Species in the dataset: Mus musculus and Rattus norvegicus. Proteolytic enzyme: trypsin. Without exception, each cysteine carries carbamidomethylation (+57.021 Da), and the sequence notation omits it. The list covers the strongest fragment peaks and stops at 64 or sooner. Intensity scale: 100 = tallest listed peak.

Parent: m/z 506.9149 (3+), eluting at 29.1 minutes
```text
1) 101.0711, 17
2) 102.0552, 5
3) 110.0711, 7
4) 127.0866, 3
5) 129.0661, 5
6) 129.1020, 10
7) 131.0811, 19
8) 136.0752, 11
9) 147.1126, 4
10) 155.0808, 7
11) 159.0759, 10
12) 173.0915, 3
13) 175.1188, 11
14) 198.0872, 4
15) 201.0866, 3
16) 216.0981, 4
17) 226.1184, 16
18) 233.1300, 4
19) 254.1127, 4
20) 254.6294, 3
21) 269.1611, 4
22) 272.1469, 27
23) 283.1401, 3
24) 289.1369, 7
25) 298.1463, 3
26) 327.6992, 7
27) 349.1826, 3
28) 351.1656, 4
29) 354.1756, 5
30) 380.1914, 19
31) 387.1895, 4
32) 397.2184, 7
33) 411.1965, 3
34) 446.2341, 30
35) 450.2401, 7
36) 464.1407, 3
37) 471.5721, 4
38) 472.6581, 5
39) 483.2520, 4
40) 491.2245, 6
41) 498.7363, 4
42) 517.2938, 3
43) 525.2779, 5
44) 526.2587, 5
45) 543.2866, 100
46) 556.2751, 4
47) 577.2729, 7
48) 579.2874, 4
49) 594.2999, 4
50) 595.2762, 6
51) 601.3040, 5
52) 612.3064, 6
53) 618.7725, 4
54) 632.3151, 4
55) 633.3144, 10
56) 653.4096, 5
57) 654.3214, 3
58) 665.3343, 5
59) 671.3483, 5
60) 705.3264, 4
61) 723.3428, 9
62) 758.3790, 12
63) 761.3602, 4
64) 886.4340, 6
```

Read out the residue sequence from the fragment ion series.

A precursor at m/z 506.9149 with charge 3+ means a neutral mass of 1517.723 Da.

y fragments, read from the C-terminus, starting with one water and one proton (19.018):
y1 175.1188: +156.1010 = R
y3 349.1826: +174.0638 = maybe S + S
y4 446.2341: +97.0515 = P
y5 543.2866: +97.0525 = P
y6 671.3483: +128.0617 = Q
y7 758.3790: +87.0307 = S
y8 886.4340: +128.0550 = Q
Spacing between the final y ion and MH+: 632.30 = residues not identified by this step

The b ladder begins at 1.007 (a proton) and is read from the N-terminus:
b? 254.1127: +253.1054 = residues not identified by this step
b? 351.1656: +97.0529 = P
b? 761.3602: +410.1946 = residues not identified by this step

From b 351.1656, y 886.4340 and the neutral mass: 282.14 = residues not identified by this step

Putting the steps together: [gap 253.1054]P[gap 282.14]QSQPP[gap 174.0638]R. This is not a full sequence.

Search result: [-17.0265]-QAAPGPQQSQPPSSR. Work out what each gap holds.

[-17.0265]-QAA weighs 253.106, for the gap of 253.1054.
GPQ weighs 282.133, for the gap of 282.14.
SS weighs 174.064, for the gap of 174.0638.
Its calculated mass is 1517.722 Da, and the precursor gives 1517.723.

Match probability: 99%
Interpreted peaks: imm. Q (101.07), a2 (155.08), y1 (175.12), int. QS-H2O (198.09), int. QS (216.10), a3 (226.12), b3 (254.11), y5 2+ (272.15), int. GPQ (283.14), y3 (349.18), b4 (351.17), int. PQQ (354.18), int. PGPQ (380.19), int. GPQQ (411.20), y4 (446.23), y5-H2O (525.28), y5-NH3 (526.26), y5 (543.29), y10 2+ (556.28), int. PGPQQS (595.28), y6-NH3 (654.32), y6 (671.35), y7 (758.38), b8 (761.36), y8 (886.43)